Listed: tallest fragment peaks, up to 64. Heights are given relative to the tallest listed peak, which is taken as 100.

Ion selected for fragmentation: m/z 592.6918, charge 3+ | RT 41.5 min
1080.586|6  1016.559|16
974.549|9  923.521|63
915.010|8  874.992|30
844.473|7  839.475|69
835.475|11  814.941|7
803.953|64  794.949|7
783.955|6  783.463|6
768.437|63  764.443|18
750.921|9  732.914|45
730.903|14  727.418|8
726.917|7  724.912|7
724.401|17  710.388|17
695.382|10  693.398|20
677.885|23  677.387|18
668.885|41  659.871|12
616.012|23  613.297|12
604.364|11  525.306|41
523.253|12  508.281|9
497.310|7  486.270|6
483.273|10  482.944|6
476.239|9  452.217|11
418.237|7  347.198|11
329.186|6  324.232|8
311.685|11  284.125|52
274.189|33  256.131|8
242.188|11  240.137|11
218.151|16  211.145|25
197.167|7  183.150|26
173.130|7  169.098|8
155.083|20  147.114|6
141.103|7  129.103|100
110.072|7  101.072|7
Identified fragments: 274.189 y2 +VR, 486.270 y4 +PD, 844.473 y7 +KMV, 677.387 y12^2+, 726.917 y13^2+ +V, 783.463 y14^2+ +I, 211.145 b2 +PL, 324.232 b3 +I, 183.150 a2, 677.885 y12^2+ M+1, 727.418 y13^2+ M+1
Possible identities:
1. PLIVPIGLEKMVPDVR (55%)
Observed mass: 1775.054 Da

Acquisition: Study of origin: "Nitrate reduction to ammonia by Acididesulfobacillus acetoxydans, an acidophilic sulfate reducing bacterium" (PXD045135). The material is from Acididesulfobacillus acetoxydans. Experimental condition: strain: DSM 29876; material: cells; medium: anoxic basal medium with glycerol and yeast extract; time: mid-exponential phase; treatment: sulfate as electron acceptor (20 mM sulfate). Digestion protease: trypsin. MS instrument: Orbitrap Exploris 480 | fragmentation: HCD.